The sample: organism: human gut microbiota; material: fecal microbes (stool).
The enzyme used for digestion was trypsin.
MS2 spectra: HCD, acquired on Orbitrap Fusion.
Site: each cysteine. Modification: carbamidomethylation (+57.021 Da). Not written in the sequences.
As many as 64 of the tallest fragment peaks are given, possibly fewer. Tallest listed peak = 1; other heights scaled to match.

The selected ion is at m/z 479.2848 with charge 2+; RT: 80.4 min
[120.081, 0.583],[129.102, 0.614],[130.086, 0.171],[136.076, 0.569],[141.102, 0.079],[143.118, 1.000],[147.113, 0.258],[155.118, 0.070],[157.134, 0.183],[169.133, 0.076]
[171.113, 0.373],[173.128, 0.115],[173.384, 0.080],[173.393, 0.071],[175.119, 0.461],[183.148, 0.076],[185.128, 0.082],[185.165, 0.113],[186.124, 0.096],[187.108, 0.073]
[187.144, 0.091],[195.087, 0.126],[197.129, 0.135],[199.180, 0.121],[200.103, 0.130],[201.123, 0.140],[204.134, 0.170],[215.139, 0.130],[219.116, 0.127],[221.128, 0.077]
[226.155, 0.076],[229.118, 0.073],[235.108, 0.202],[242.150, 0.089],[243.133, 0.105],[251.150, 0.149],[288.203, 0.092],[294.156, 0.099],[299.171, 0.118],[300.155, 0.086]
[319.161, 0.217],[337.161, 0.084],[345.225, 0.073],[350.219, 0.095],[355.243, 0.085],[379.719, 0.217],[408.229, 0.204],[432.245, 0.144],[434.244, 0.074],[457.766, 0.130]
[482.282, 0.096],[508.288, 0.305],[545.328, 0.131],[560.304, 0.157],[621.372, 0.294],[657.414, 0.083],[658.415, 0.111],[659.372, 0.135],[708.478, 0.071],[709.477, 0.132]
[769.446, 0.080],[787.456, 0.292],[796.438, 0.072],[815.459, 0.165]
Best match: AVELLLDGK (99%)
Theoretical neutral mass: 956.5542 Da
Precursor mass error: +0.8 ppm
Bond coverage: 7 of 8
Residues whose order the peaks leave open: A1-V2
Interpreted peaks:
- 129.102: y1-H2O
- 130.086: y1-NH3
- 143.118: a2
- 147.113: y1
- 171.113: b2
- 186.124: y2-H2O
- 187.108: y2-NH3
- 204.134: y2
- 300.155: b3
- 319.161: y3
- 432.245: y4
- 545.328: y5
- 658.415: y6
- 769.446: y7-H2O
- 787.456: y7